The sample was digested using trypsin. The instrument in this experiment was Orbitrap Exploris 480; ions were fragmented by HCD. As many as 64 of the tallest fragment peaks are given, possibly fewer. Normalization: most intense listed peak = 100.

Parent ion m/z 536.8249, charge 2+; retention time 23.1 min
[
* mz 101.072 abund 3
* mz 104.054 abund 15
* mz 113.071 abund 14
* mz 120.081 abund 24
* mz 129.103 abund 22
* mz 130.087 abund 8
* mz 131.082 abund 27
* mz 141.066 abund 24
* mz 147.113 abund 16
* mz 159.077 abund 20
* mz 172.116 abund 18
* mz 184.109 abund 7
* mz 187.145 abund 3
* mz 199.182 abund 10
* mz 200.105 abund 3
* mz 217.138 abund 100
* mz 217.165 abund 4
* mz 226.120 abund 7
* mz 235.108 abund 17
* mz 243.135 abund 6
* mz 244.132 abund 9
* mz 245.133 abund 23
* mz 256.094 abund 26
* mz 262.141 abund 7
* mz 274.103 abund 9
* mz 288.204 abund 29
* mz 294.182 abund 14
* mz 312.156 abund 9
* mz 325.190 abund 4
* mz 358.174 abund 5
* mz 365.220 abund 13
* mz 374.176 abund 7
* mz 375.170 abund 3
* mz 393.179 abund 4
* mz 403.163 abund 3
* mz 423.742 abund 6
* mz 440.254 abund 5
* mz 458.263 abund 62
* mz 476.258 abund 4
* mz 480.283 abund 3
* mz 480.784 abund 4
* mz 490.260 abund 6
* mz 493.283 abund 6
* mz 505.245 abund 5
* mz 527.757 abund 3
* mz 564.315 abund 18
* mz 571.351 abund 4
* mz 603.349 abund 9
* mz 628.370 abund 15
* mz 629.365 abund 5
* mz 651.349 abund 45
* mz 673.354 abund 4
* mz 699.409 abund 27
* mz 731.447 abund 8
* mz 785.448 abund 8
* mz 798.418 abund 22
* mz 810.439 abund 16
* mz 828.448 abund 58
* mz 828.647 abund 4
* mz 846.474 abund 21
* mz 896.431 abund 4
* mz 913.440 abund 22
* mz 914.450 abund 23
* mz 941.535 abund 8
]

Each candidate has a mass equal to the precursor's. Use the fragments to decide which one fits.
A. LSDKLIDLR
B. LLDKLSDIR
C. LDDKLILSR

Answer: B

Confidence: 99%
Ions assigned: 199.18 -> a2 | 288.20 -> y2 | 423.74 -> y7++ | 480.28 -> y8++ | 480.78 -> y8++ M+1 | 490.26 -> y4 | 603.35 -> y5 | 731.45 -> y6 | 785.45 -> b7 | 846.47 -> y7 | 941.54 -> y8-H2O
Apparently also in the isolation window: GTDFSAQAFK/2 at m/z 536.26, with 147.11 -> y1 | 159.08 -> b2 | 274.10 -> b3 | 294.18 -> y2 | 365.22 -> y3 | 493.28 -> y4 | 564.32 -> y5 | 651.35 -> y6 | 798.42 -> y7